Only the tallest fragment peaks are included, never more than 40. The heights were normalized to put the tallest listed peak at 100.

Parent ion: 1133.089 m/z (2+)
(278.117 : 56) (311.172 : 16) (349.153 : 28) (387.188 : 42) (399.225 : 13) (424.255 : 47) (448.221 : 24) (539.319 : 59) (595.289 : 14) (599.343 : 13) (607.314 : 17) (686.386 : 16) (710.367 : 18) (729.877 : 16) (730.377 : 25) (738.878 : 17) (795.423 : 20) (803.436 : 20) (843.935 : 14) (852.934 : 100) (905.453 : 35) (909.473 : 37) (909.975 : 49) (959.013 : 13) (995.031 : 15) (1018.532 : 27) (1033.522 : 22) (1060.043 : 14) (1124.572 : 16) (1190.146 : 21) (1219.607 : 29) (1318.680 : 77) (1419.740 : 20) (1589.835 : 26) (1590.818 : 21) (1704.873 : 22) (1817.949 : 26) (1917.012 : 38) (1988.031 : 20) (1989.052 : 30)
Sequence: LQVEHPVTEWVTGLDLVAMQ (0.90)
Calculated monoisotopic mass: 2264.1511 Da; Cleavages seen: 13 of 19; Species: Myxococcus xanthus; Neutral mass: 2264.163 Da; Order taken from the database: L1-H5, P6-V7, T8-E9
Assignments:
  852.93 b15++
  1318.68 b11+
  278.12 y2+
  909.98 b16++ iso1
  387.19 int(TGLD)
  1917.01 b17+
  909.47 b16++
  1219.61 b10+
  349.15 y3+
  1589.84 b14+
  1817.95 b16+
  730.38 b13-NH3++
  448.22 y4+
  1704.87 b15+
  1033.52 b9+
  803.44 b7+
  1419.74 b12+
  1988.03 b18+
  795.42 b14++
  710.37 b12++
  607.31 b5+
  738.88 b13++
  729.88 b13-H2O++
  1124.57 p-NH3++
  843.94 b15-H2O++
  1060.04 b19++
  959.01 b17++
  399.23 int(GLDL)

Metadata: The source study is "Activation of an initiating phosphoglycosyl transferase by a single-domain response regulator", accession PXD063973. The sample comes from Myxococcus xanthus DK 1622. Conditions of this sample: strain: DK1622 background; material: cells. Enzyme used for proteolysis: trypsin. Instrument: Orbitrap Exploris 480, HCD.